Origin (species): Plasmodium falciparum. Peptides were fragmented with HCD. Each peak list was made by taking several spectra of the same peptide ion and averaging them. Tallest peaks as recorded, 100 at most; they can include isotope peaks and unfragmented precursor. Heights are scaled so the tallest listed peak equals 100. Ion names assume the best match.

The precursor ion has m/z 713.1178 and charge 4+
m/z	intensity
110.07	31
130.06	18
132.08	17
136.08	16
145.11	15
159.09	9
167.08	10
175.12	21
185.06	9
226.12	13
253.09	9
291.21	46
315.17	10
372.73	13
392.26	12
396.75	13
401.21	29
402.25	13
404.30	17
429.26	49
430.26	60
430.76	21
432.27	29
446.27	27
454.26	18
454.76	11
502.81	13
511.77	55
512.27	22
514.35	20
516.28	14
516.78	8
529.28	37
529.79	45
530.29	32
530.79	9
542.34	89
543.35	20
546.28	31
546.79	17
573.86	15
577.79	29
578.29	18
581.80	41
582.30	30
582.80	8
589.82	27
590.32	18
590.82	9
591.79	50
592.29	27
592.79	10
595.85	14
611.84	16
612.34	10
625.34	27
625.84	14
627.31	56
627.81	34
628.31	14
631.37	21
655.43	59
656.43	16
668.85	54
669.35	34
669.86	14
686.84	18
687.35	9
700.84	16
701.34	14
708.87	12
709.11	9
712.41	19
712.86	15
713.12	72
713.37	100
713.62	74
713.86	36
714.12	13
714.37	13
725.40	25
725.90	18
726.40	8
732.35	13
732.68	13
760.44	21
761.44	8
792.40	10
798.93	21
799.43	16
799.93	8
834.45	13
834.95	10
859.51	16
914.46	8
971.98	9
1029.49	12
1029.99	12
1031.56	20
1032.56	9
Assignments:
- 713.37: prec++++ isotope
- 542.34: b4+
- 713.62: prec++++ 2nd isotope
- 713.12: prec++++
- 430.26: y6++
- 655.43: b5+
- 627.31: b10++
- 511.77: b8++
- 668.85: y11++
- 591.79: b9++
- 429.26: b3+
- 713.86: prec++++ 3rd isotope
- 669.35: y11++ isotope
- 627.81: b10++ isotope
- 110.07: Imm-H
- 401.21: y3+
- 592.29: b9++ isotope
- 625.34: y10++
- 589.82: y9++
- 725.40: y12++
- 512.27: b8++ isotope
- 760.44: y5+
- 430.76: y6++ isotope
- 798.93: y13++
- 175.12: y1+
- 514.35: a4+
- 1031.56: y8+
- 543.35: b4+ isotope
- 454.26: b7++
- 590.32: y9++ isotope
- 725.90: y12++ isotope
- 700.84: b11++
- 656.43: b5+ isotope
- 859.51: y6+
- 799.43: y13++ isotope
- 145.11: cleaved tag
- 516.28: y8++
- 628.31: b10++ 2nd isotope
- 669.86: y11++ 2nd isotope
- 625.84: y10++ isotope
- 701.34: b11++ isotope
- 834.45: y14++
- 732.35: y18+++
- 732.68: y18+++ isotope
- 396.75: b6++
- 1029.99: y17++ isotope
- 1029.49: y17++
- 454.76: b7++ isotope
- 834.95: y14++ isotope
- 592.79: b9++ 2nd isotope
- 1032.56: y8+ isotope
- 971.98: y16++
- 253.09: HD internal
- 590.82: y9++ 2nd isotope
- 761.44: y5+ isotope
- 726.40: y12++ 2nd isotope
- 914.46: y15++
- 799.93: y13++ 2nd isotope
- 516.78: y8++ isotope
Proposed sequence: (+144.10)-VANILHDDC(+57.02)AFLSAFGDVSK(+144.10)PER
Reliability: 0.99
Modified residues: an iTRAQ 4-plex tag on the N-terminus, carbamidomethylation on C9 and an iTRAQ 4-plex tag on K20
Intensity explained: 67%